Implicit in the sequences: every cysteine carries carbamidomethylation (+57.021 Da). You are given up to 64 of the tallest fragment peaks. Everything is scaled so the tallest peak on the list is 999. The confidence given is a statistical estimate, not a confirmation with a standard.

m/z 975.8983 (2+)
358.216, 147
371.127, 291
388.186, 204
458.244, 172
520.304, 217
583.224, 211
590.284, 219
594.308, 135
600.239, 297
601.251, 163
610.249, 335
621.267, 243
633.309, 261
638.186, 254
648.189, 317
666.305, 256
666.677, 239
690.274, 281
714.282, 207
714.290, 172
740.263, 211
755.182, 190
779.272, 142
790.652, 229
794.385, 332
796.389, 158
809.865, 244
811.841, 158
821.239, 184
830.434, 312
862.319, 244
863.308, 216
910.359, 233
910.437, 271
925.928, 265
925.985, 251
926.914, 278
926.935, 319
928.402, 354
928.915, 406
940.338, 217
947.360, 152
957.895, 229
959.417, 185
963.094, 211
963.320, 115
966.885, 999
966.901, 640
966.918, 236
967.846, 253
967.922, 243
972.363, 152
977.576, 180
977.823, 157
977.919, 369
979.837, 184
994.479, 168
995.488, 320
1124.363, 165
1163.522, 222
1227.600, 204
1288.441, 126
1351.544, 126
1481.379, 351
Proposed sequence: KVY[Phospho]ENY[Phospho]PTYDLTER
Estimated confidence: 90%
Modified residues: phosphorylation on Y3 and phosphorylation on Y6 | Molecular formula: C81H121N19O33P2 | Error: -1.5 ppm | Bond coverage: 6 of 13 | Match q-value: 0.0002 | From protein: Protein DEK (DEK, P35659) | Species: Homo sapiens
Ions assigned: y3-NH3 at 388.186, b4-NH3 at 583.224, b4 at 600.239, y9-H2O²⁺ at 610.249, y5 at 633.309, b5 at 714.282, y6 at 796.389, y12²⁺ at 862.319, parent-H3PO4²⁺ at 926.914, parent-H2O²⁺ at 966.901, y8 at 994.479, y10 at 1351.544

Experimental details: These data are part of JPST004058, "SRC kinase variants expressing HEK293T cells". The sample under study is from Homo sapiens. Conditions of this sample: strain: HEK293T; material: cell lysate; extract: TiO2 phosphopeptide enrichment. Peptides were generated by digestion with trypsin.